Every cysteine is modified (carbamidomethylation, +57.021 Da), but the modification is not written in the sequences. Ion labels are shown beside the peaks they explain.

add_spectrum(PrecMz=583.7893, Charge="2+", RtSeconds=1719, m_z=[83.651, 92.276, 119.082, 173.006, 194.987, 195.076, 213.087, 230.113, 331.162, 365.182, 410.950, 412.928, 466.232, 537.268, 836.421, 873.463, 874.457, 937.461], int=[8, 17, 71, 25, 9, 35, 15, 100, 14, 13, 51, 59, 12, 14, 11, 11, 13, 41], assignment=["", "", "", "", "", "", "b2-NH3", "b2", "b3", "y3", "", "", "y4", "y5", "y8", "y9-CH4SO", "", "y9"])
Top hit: TQTEAVATAM[Oxidation]K [very high]
PTMs: oxidation on M10
Formula: C47H83N13O19S
Precursor error: -0.7 ppm
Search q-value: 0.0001

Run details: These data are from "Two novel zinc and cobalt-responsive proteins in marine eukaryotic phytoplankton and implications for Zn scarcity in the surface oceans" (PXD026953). The protease used was trypsin. Measurements were performed with Q Exactive as the instrument.